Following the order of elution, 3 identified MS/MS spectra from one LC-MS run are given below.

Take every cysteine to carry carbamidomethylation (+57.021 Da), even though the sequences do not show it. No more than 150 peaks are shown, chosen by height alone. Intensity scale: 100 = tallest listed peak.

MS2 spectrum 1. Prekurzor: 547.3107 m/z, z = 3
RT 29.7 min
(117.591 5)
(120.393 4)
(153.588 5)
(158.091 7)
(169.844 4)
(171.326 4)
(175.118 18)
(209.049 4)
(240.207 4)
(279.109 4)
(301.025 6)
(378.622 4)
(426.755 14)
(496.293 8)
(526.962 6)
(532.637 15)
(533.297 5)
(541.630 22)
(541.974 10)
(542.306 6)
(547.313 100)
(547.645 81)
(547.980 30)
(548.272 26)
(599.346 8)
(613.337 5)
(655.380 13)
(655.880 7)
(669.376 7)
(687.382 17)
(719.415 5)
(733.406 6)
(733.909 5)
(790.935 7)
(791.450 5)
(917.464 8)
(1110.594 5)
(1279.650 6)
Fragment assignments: 175.118 = y1 | 687.382 = y6 | 917.464 = y8 | 426.755 = b7++ | 669.376 = b12++ | 733.406 = b13++ | 158.091 = y1-NH3 | 496.293 = b4-NH3 | 541.630 = parent-NH3+++ | 547.313 = parent+++ | 547.645 = parent+++ 13C | 547.980 = parent+++ 13C2 | 733.909 = b13++ 13C
Candidate: RLSRPLETPSSLQR
Confidence in the match: 90%

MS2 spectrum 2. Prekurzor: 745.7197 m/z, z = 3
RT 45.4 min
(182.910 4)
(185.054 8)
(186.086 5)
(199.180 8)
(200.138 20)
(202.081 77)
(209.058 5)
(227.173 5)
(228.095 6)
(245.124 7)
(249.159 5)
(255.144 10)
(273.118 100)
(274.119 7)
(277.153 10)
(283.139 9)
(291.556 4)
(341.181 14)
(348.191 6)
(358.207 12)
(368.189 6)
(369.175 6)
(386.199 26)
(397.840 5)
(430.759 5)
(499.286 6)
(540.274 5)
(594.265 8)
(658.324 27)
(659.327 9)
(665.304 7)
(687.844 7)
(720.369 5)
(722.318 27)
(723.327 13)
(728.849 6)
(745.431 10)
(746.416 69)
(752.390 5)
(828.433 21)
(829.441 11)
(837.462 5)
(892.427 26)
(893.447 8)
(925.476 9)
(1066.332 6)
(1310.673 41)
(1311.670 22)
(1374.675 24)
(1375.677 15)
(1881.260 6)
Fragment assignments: 594.265 = y5 | 665.304 = y6 | 722.318 = y7 | 892.427 = y9 | 1374.675 = y14 | 687.844 = y14++ | 925.476 = y18++ | 202.081 = b2 | 273.118 = b3 | 386.199 = b4 | 499.286 = b5 | 658.324 = y7-CH4SO | 828.433 = y9-CH4SO | 1310.673 = y14-CH4SO | 185.054 = b2-NH3 | 368.189 = b4-H2O | 369.175 = b4-NH3 | 245.124 = a3 | 358.207 = a4 | 186.086 = int(NA) | 199.180 = int(II-CO) | 200.138 = int(AK) | 227.173 = int(II) | 249.159 = int(IY-CO) | 277.153 = int(IY) | 283.139 = int(PGQ) | 348.191 = int(IYA) | 540.274 = int(PGQTVG) | 274.119 = b3 13C | 659.327 = y7-CH4SO 13C | 723.327 = y7 13C | 829.441 = y9-CH4SO 13C | 1311.670 = y14-CH4SO 13C | 1375.677 = y14 13C
Candidate: SNAIIYAKPGQTVGIGAGQM[Oxidation]SR
Confidence in the match: 90%

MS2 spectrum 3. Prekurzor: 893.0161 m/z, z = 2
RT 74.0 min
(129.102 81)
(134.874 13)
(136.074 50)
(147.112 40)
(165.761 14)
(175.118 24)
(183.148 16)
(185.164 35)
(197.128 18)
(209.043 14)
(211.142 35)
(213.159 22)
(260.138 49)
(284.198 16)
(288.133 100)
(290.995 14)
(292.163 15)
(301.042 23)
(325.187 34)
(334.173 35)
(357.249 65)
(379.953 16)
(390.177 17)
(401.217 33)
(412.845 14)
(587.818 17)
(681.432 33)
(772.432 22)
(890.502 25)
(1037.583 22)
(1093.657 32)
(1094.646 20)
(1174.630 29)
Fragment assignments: 147.112 = y1 | 357.249 = y3 | 681.432 = y6 | 1093.657 = y10 | 288.133 = b2 | 401.217 = b3 | 129.102 = y1-H2O | 260.138 = a2 | 183.148 = int(LP-CO) | 197.128 = int(PV) | 211.142 = int(LP) | 292.163 = int(YK) | 325.187 = int(PVQ) | 136.074 = imm Y
Candidate: TWIYKGELLPVQPLK
Confidence in the match: 90%

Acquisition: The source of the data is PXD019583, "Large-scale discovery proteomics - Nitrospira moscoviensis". Species: Nitrospira moscoviensis. Sample conditions: run type: fraction series; strain: M-1; genome: NZ_CP011801.1; material: cells; medium: NOB mineral salts medium with nitrite; setting: membrane bioreactor, steady state; extract: soluble protein fraction, high pH reversed-phase fractionated; fraction: high pH fraction 6. Proteins were digested with trypsin. Measured on Q Exactive.